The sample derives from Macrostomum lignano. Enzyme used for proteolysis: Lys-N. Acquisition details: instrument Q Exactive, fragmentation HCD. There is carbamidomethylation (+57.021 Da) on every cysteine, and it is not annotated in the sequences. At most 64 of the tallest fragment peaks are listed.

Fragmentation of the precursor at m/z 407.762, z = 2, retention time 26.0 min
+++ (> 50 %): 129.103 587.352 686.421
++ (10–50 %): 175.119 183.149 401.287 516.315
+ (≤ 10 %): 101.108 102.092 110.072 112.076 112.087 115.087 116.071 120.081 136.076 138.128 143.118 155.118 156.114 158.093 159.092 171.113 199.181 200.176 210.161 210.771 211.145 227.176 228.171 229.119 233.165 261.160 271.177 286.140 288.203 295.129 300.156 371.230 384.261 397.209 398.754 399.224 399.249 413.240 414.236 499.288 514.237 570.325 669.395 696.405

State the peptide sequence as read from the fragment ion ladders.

The precursor is at m/z 407.762, its charge is 2+, and its neutral mass is 813.509 Da.

Take water plus a proton (19.018) as the start and read the y series from the C-terminus:
y1 175.119: +156.101 = R
y2 288.203: +113.084 = L/I
y3 401.287: +113.084 = L/I
y4 516.315: +115.028 = D
y5 587.352: +71.037 = A
y6 686.421: +99.069 = V
What remains between the final y ion and the whole peptide (MH+)? 128.10 = K

b series, N-terminal residue first, counted from a proton (1.007):
b2 228.171: +227.164 = perhaps K + V (order unknown)
b 414.236: +186.065 = perhaps W, or A + D, or E + G (order unknown)
Spacing between the final b ion and MH+ minus water: 382.27 = an unresolved gap

The matching sequence is KVADLLR, which has a calculated mass of 813.507 Da. Telling L from I takes more than these masses.

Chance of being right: 0.99
Assigned peaks: 101.108 -> a(1); 112.087 -> immonium R-NH3; 143.118 -> VA-CO internal; 158.093 -> y(1)-NH3; 171.113 -> VA internal; 175.119 -> y(1); 199.181 -> LL-CO internal; 200.176 -> a(2); 210.161 -> b(2)-H2O; 211.145 -> b(2)-NH3; 227.176 -> LL internal; 228.171 -> b(2); 229.119 -> DL internal; 271.177 -> y(2)-NH3; 286.140 -> VAD internal; 288.203 -> y(2); 300.156 -> ADL internal; 384.261 -> y(3)-NH3; 397.209 -> b(4)-NH3; 398.754 -> parent-H2O++; 399.224 -> VADL internal; 399.249 -> parent-NH3++; 401.287 -> y(3); 413.240 -> ADLL internal; 414.236 -> b(4); 499.288 -> y(4)-NH3; 516.315 -> y(4); 570.325 -> y(5)-NH3; 587.352 -> y(5); 669.395 -> y(6)-NH3; 686.421 -> y(6)